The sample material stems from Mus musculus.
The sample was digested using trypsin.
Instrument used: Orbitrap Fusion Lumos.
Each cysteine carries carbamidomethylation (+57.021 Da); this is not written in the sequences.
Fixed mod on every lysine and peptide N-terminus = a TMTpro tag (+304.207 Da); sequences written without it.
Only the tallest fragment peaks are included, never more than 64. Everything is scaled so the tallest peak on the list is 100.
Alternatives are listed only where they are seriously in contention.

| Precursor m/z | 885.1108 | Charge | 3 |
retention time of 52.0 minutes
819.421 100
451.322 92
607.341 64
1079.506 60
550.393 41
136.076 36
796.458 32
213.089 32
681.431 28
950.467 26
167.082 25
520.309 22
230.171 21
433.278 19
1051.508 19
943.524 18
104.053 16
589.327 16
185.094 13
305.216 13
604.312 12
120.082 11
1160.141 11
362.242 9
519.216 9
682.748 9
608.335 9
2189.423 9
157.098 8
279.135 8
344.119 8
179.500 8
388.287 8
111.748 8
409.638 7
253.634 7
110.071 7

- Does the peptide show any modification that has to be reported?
  No reportable modification.

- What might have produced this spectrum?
  #1 GASSPDMEPSYGGGLFDMVK (confident, 99%)

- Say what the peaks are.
    451.322 y1
  550.393 y2
  681.431 y3
  796.458 y4
  943.524 y5
  362.242 b1
  433.278 b2
  520.309 b3
  607.341 b4
  819.421 b6
  950.467 b7
  1079.506 b8
  589.327 b4-18
  1051.508 a8
  157.098 int SP-28
  167.082 int SP-18
  185.094 int SP
  213.089 int PD
  104.053 immonium M
  120.082 immonium F
  136.076 immonium Y
  305.216 intact tag

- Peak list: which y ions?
  y1, y2, y3, y4 and y5.

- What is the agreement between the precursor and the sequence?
  Calc. m/z 885.1093, error +1.7 ppm.